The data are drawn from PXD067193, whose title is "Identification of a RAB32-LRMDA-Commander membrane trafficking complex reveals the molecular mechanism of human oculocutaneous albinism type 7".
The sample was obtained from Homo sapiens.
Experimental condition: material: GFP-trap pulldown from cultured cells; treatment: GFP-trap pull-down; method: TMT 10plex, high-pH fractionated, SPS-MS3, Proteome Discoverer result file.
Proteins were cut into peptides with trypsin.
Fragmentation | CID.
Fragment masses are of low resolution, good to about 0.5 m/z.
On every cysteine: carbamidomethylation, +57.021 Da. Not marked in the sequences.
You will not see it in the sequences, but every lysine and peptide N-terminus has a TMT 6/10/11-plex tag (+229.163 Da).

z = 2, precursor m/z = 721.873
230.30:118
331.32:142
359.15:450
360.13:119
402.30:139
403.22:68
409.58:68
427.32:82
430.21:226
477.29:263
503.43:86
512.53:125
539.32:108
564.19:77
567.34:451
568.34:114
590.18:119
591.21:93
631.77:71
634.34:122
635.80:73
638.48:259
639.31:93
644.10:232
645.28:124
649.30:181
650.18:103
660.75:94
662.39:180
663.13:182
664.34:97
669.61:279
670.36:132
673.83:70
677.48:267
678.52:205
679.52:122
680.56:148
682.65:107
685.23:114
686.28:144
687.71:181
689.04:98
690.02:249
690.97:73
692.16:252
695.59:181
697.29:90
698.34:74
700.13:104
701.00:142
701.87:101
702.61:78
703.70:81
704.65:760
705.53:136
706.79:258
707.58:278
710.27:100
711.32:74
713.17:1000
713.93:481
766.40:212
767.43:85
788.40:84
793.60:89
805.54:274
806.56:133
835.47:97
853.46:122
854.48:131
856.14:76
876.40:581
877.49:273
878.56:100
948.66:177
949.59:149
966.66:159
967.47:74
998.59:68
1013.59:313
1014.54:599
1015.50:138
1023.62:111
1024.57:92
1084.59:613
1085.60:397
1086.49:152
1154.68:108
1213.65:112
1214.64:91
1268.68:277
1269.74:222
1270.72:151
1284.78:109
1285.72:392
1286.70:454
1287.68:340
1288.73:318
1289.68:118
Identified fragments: y4 = 477.29, y5 +I = 590.18, y6 +S = 677.48, y7 +Q = 805.54, y8 +A = 876.40, y9 +H = 1013.59, y10 +A = 1084.59, b1 +E = 359.15, b2 +A = 430.21, b3 +H = 567.34, b4 +A = 638.48, b5 +Q = 766.40, b6 +S = 853.46, b7 +I = 966.66, b8 +G = 1023.62, b9 +M = 1154.68, b10 +N = 1268.68, b6-H2O = 835.47, b7-H2O = 948.66, a1 = 331.32, a3 = 539.32, a2 or y3-H2O = 402.30, prec-H2O++ = 713.17, b1 isotope = 360.13, b3 isotope = 568.34, b4 isotope = 639.31, b5 isotope = 767.43, y7 isotope = 806.56, y8 isotope = 877.49, b7 isotope = 967.47, b8 isotope = 1024.57, y10 isotope = 1085.60, b10 isotope = 1269.74
Peptide candidates:
1. EAHAQSIGMNR [secure]
Formula: C56[13C]4H100N19[15N]O19S; Monoisotopic mass: 1441.7299 Da; Intensity explained: 42%; Organism: Homo sapiens; Observed mass: 1441.731 Da; Residues the ladder does not order: none